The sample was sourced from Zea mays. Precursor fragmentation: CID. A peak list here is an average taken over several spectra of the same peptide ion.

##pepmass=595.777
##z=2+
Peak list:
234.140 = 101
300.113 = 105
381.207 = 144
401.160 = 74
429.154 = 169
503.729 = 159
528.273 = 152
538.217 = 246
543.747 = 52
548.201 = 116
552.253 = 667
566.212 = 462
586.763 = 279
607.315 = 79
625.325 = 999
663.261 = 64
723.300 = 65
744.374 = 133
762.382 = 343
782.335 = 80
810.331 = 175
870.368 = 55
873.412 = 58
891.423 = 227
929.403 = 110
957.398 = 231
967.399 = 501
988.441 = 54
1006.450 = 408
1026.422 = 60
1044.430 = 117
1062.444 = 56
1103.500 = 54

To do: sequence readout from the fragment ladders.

Precursor (2+) at m/z 595.777: neutral mass 1189.539 Da.

The y series goes from the C-terminus, and its starting value is water plus a proton (19.018):
y2 234.140: +215.122 = a gap, perhaps K + S
y3 381.207: +147.067 = F
y4 528.273: +147.066 = F
y5 625.325: +97.052 = P
y6 762.382: +137.057 = H
y7 891.423: +129.041 = E
y8 1006.450: +115.027 = D
y9 1103.500: +97.050 = P
Beyond the last y ion, up to the whole peptide (MH+): 87.05 = S

The b series goes from the N-terminus, and its starting value is a proton (1.007):
b(n) 300.113: +299.106 = a gap of unknown composition
b(n) 429.154: +129.041 = E
b(n) 566.212: +137.058 = H
b(n) 663.261: +97.049 = P
b(n) 810.331: +147.070 = F
b(n) 957.398: +147.067 = F
b(n) 1044.430: +87.032 = S
How far from the last b ion to MH+ minus water? 128.11 = K

The spectrum matches SPDEHPFFSK, whose calculated mass is 1189.540 Da.

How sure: 0.99
Matched peaks: 234.14 y_2 | 381.21 y_3 | 528.27 y_4 | 625.33 y_5 | 762.38 y_6 | 891.42 y_7 | 1006.45 y_8 | 503.73 y_8++ | 1103.50 y_9 | 552.25 y_9++ | 300.11 b_3 | 429.15 b_4 | 566.21 b_5 | 663.26 b_6 | 810.33 b_7 | 957.40 b_8 | 1044.43 b_9 | 607.32 y_5-H2O | 744.37 y_6-H2O | 873.41 y_7-H2O | 988.44 y_8-H2O | 548.20 b_5-H2O | 1026.42 b_9-H2O | 401.16 a_4 | 538.22 a_5 | 782.34 a_7 | 929.40 a_8 | 586.76 precursor-H2O++ | 723.30 internal PDEHPF